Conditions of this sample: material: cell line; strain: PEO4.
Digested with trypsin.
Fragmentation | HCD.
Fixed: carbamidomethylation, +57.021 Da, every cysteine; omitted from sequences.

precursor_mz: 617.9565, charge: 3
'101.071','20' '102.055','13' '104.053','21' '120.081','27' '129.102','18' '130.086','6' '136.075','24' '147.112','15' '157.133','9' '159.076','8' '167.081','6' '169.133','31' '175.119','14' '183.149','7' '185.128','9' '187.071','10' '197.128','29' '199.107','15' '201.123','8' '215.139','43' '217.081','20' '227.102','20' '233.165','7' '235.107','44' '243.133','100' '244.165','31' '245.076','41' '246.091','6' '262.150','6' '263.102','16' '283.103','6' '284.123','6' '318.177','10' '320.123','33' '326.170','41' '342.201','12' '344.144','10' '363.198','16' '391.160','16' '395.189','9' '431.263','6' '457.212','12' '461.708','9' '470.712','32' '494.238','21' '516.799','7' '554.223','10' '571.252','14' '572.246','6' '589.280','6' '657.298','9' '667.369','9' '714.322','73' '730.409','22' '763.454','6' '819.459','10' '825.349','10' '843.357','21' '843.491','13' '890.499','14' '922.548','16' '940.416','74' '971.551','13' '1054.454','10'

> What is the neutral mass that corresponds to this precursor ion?
1850.848 Da, from (m/z − 1.00728) × 3.

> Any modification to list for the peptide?
None.

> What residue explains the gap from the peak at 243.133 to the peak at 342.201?
The interval measures 99.068 and matches valine (V), residue mass 99.068.

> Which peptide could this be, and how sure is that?
  LEVPVEMNPEGYMTSR (0.99)

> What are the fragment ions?
102.055 is imm E, 104.053 is imm M, 136.075 is imm Y, 159.076 is internal EG-CO, 169.133 is internal VP-CO, 175.119 is y1, 187.071 is internal EG, 197.128 is internal VP, 199.107 is internal PE-CO, 215.139 is a2, 227.102 is internal PE, 243.133 is b2, 246.091 is internal MN, 262.150 is y2, 284.123 is internal PEG, 326.170 is internal EVP, 342.201 is b3, 363.198 is y3, 457.212 is internal PVEM, 461.708 is y8-H2O++, 470.712 is y8++, 494.238 is y4, 571.252 is internal PVEMN, 657.298 is y5, 667.369 is b6, 714.322 is y6, 825.349 is y7-H2O, 843.357 is y7, 940.416 is y8, 1054.454 is y9

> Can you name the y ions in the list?
y1, y2, y3, y4, y5, y6, y7, y8 and y9.

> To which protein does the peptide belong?
Basal cell adhesion molecule (BCAM, P50895), residues 192 to 207.

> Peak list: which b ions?
b2, b3 and b6.

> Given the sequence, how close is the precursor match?
From the calculated m/z, 617.9587, an error of -3.6 ppm follows.